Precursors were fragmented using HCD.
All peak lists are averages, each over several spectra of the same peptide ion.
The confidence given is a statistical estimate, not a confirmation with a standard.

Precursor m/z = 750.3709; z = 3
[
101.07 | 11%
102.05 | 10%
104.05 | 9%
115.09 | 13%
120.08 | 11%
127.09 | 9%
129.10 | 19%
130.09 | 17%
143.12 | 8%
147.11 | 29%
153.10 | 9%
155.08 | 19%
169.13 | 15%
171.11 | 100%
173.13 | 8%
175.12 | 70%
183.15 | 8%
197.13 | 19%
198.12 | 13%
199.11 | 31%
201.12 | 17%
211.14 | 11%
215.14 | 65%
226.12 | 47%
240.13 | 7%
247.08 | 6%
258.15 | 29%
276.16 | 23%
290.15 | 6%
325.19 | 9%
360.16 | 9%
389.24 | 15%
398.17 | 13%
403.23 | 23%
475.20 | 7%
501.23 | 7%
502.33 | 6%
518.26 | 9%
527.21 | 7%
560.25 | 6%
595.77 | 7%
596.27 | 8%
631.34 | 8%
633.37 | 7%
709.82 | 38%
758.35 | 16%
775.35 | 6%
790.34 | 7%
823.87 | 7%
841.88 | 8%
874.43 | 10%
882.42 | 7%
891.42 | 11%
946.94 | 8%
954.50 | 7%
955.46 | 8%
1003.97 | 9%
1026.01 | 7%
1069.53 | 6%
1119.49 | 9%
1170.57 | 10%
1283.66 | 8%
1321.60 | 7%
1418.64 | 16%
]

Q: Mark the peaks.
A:
- 147.11: y1 +K
- 276.16: y2 +E
- 389.24: y3 +I
- 502.33: y4 +L
- 633.37: y5 +M
- 954.50: y8 +AID[+21.9819]
- 1069.53: y9 +D
- 1170.57: y10 +T
- 1283.66: y11 +L
- 1026.01: y19^2
- 199.11: b2 +TP
- 596.27: b7
- 129.10: y1-H2O
- 130.09: y1-NH3
- 258.15: y2-H2O
- 171.11: a2
- 226.12: PGA internal
- 398.17: PGAGD internal
- 527.21: PGAGDE internal
- 101.07: immonium Q
- 102.05: immonium E
- 104.05: immonium M

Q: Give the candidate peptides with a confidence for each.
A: TPPGAGDEIQLTDAIDMLIEK with a sodium ion in place of a proton (+21.982 Da) (unlocalised)
ID confidence: 0.99
Runners-up: none in contention

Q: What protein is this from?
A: UTP--glucose-1-phosphate uridylyltransferase (galU, P0AEP3), residues 231 to 251.